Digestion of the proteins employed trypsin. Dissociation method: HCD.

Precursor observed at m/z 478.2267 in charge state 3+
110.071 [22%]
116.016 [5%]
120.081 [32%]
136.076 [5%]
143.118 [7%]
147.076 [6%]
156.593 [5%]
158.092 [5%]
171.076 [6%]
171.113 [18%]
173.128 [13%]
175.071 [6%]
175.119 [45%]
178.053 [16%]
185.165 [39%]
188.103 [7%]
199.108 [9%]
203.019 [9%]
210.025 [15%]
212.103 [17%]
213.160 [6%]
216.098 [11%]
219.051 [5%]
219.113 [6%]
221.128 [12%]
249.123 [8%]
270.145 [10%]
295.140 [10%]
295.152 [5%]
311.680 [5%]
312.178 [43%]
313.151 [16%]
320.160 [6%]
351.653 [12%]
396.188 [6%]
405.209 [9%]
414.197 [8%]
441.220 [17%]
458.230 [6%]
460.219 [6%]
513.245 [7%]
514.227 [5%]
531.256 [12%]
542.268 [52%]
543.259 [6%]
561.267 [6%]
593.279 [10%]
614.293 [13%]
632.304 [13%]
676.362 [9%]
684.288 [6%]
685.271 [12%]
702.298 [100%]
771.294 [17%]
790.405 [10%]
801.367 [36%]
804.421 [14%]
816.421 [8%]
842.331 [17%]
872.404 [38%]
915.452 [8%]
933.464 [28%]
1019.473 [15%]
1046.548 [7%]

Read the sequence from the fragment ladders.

Precursor record: m/z 478.2267 | charge 3+ | neutral mass 1431.658 Da.

y ladder, starting at 19.018 for water plus a proton, read from the C-terminus:
y1 175.119: +156.101 = R
y2 312.178: +137.059 = H
y3 441.220: +129.042 = E
y4 542.268: +101.048 = T
y5 702.298: +160.030 = C(+57.02)
y6 801.367: +99.069 = V
y7 872.404: +71.037 = A
y8 1019.473: +147.069 = F
Whole peptide (MH+) minus the last y ion: 413.19 = a gap that this step does not resolve

b series, read from the N-terminus, beginning at a proton (1.007):
b2 199.108: +198.101 = a mass that would fit P + T
b3 313.151: +114.043 = N
b4 414.197: +101.046 = T
b5 561.267: +147.070 = F
b6 632.304: +71.037 = A

From these steps alone: [198.101 Da]NTFAVC(+57.02)TEHR.

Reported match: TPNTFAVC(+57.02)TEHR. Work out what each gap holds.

TP accounts for the 198.101 gap (calc. 198.100).
Calculated mass 1431.656 Da; observed 1431.658 Da.

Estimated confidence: 98%
Ion assignments:
- y1, 175.12
- y2, 312.18
- y2++, 156.59
- y3, 441.22
- y4, 542.27
- y5, 702.30
- y5++, 351.65
- y6, 801.37
- y7, 872.40
- y8, 1019.47
- b2, 199.11
- b3, 313.15
- b4, 414.20
- b5, 561.27
- b6, 632.30
- y1-NH3, 158.09
- y2-NH3, 295.15
- y5-H2O, 684.29
- y5-NH3, 685.27
- b3-H2O, 295.14
- b4-H2O, 396.19
- b5-H2O, 543.26
- b6-H2O, 614.29
- a2, 171.11
- internal NT-CO, 188.10
- internal PN, 212.10
- internal NT, 216.10
- internal FA, 219.11
- internal TF-CO, 221.13
- internal TF, 249.12
- internal TFA, 320.16
- internal PNTF, 460.22
- internal PNTFA, 531.26
- imm(H), 110.07
- imm(F), 120.08